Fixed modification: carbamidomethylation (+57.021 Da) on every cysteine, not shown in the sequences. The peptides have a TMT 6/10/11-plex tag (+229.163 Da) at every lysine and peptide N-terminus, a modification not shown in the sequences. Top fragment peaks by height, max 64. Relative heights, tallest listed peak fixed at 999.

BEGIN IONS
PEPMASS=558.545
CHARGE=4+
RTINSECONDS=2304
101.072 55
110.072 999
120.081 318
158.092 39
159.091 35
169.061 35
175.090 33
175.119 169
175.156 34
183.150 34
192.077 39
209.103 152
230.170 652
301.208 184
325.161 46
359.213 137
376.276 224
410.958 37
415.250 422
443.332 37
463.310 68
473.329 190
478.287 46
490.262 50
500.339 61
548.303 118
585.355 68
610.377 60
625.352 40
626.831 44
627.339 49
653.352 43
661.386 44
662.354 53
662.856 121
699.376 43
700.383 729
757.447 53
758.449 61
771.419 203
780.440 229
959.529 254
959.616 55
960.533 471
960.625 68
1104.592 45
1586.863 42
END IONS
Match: ANIGDAHAMGQRPITFFR
Confidence: confident, 99%
Elemental formula: C96[13C]4H156N29[15N]O26S | Monoisotopic mass: 2230.1632 Da | Cleavages seen: 9 of 17
Identified fragments: y1 at 175.12 | y6 at 780.44 | y10++ at 626.83 | y11++ at 662.35 | b1 at 301.21 | b2 at 415.25 | b4 at 585.36 | b5 at 700.38 | b6 at 771.42 | b8++ at 490.26 | y1-NH3 at 158.09 | y9-NH3 at 1104.59 | y11-H2O++ at 653.35 | a3 at 500.34 | AH internal at 209.10 | imm(Q) at 101.07 | imm(H) at 110.07 | imm(F) at 120.08 | tag ion at 230.17 | y10++ isotope at 627.34

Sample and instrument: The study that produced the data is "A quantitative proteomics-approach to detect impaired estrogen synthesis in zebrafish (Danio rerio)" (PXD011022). Species sampled: Danio rerio. Sample details: material: liver; time: 21 days exposure. The proteins had been digested by trypsin. Which instrument? Q Exactive.